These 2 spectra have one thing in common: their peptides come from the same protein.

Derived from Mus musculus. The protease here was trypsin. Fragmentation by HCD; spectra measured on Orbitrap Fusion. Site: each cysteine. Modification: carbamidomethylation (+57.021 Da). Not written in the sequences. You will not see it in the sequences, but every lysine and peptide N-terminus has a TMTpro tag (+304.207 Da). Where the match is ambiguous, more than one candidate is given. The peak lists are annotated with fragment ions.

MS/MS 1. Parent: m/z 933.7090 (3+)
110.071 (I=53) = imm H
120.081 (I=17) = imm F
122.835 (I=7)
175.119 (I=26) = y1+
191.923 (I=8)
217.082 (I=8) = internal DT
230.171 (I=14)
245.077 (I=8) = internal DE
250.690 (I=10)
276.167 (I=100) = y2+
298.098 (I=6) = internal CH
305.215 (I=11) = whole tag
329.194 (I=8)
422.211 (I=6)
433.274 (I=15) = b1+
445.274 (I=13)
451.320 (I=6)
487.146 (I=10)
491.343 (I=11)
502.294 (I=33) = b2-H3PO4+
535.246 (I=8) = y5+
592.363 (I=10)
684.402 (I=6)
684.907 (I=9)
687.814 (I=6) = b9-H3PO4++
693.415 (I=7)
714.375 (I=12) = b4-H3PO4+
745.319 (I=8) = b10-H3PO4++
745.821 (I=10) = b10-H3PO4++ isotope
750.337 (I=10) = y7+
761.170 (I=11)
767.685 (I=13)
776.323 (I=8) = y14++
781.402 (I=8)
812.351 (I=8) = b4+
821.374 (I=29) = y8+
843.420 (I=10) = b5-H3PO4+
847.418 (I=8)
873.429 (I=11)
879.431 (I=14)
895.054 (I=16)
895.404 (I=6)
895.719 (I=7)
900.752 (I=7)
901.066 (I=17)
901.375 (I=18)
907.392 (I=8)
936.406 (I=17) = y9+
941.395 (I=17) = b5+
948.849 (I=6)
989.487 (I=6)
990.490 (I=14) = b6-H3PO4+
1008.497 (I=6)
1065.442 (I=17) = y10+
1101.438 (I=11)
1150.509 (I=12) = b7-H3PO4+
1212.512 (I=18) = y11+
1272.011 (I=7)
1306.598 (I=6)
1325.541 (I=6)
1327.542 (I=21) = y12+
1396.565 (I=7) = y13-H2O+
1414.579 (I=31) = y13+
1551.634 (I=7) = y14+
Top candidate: QS(ph)PDEFCHSDFEDASQGSDTR (0.99)

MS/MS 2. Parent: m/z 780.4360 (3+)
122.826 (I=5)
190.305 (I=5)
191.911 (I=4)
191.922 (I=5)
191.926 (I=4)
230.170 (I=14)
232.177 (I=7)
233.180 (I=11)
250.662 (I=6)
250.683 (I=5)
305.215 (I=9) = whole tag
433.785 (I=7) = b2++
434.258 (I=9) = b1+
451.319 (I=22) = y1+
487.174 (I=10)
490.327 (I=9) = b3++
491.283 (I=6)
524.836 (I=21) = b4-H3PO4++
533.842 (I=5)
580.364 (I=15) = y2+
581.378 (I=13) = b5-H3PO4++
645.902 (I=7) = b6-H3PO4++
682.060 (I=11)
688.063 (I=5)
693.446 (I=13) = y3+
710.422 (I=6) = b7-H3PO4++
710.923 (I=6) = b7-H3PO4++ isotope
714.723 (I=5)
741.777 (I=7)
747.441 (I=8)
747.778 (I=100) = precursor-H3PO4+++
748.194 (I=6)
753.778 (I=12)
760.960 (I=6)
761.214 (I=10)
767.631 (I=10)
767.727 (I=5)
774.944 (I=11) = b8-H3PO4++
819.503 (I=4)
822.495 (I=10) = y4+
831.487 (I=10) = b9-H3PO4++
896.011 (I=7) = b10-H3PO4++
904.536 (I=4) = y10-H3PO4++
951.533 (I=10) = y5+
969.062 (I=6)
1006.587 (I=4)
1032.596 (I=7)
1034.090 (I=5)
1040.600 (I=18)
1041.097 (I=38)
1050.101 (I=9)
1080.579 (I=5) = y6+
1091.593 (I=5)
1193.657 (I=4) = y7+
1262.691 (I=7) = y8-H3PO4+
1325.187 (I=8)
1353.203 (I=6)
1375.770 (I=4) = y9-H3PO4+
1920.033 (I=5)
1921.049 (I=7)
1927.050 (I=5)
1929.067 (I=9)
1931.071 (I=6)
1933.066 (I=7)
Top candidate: EKLS(ph)IEEELEK (0.99)

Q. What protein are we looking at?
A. BTB/POZ domain-containing protein KCTD16 (Kctd16, Q5DTY9).

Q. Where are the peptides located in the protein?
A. QSPDEFCHSDFEDASQGSDTR (129-149), EKLSIEEELEK (386-396).

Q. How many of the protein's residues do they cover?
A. Sequence coverage: 32/427 residues, 7%.